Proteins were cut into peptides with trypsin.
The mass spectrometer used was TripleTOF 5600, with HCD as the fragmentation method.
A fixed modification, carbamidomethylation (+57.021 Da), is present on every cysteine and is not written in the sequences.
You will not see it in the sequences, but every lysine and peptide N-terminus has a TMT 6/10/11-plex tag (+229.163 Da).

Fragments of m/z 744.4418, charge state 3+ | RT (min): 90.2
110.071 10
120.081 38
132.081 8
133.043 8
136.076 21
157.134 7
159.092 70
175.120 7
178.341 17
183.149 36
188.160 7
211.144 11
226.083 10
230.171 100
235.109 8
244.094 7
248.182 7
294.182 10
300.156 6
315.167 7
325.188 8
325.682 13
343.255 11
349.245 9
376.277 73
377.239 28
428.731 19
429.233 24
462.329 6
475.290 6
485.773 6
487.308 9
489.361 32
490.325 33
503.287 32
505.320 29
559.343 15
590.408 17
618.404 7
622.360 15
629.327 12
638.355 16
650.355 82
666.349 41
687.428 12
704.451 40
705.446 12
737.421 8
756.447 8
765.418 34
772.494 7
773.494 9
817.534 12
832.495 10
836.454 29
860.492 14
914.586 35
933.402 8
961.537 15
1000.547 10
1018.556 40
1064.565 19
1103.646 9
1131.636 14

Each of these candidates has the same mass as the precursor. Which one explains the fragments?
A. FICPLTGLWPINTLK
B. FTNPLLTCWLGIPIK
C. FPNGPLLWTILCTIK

Candidate A.

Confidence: near certain, 99%
Peak labels: 120.081 is imm. F; 133.043 is imm. C(cam); 159.092 is imm. W; 183.149 is int. PL-CO; 211.144 is int. PL; 230.171 is tag ion; 325.188 is int. PIN; 349.245 is a1; 376.277 is y1; 377.239 is b1; 462.329 is a2; 489.361 is y2; 490.325 is b2; 590.408 is y3; 622.360 is a3; 650.355 is b3; 687.428 is y4-NH3; 704.451 is y4; 817.534 is y5; 832.495 is a5; 860.492 is b5; 914.586 is y6; 961.537 is b6; 1000.547 is b7-H2O; 1018.556 is b7; 1103.646 is a8; 1131.636 is b8